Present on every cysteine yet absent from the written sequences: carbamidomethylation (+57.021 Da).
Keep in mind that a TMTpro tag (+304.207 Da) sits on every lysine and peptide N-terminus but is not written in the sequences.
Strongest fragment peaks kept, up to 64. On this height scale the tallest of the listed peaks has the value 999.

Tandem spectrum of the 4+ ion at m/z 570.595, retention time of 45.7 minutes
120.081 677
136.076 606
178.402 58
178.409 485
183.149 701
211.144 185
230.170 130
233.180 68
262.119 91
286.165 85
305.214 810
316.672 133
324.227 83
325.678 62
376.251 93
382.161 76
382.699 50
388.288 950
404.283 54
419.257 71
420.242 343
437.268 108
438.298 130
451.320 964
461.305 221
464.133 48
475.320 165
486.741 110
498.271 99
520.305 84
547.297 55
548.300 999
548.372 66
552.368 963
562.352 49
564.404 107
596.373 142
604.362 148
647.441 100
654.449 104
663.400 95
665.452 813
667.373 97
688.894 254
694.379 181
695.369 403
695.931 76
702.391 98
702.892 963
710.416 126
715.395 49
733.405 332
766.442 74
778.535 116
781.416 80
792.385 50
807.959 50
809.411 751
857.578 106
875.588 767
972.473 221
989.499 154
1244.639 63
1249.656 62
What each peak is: {"451.320": "y1", "552.368": "y2", "665.452": "y3", "778.535": "y4", "875.588": "y5", "438.298": "y5^2", "654.449": "y6^2", "420.242": "b1", "548.300": "b2", "695.369": "b3", "809.411": "b4", "972.473": "b5", "702.892": "b6^2", "807.959": "b8^2", "647.441": "y3-H2O", "324.227": "y3-H2O^2", "857.578": "y5-H2O", "792.385": "b4-NH3", "694.379": "b6-NH3^2", "520.305": "a2", "667.373": "a3", "781.416": "a4", "183.149": "int(PI-CO)", "211.144": "int(PI)", "262.119": "int(FN)", "596.373": "int(YK)", "710.416": "int(NYK)", "120.081": "immonium F", "136.076": "immonium Y", "305.214": "whole tag"}
Suggested sequence: DQFNYKPILTK
Match confidence: 0.99
Alternatives: none
Modifications: only the fixed ones
Calculated monoisotopic mass: 2278.3507 Da
Bonds covered: 10 of 10
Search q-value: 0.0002
Protein: Centrosomal protein of 44 kDa (CEP44, Q9C0F1)
Organism: Homo sapiens
Measured neutral mass: 2278.351 Da
Order not fixed by the main ion series: none

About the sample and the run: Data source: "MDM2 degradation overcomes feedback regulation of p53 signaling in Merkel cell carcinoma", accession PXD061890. Sample origin: Homo sapiens. Digestion protease: trypsin. Peptides were fragmented with HCD and the spectra were recorded on Orbitrap Fusion Lumos.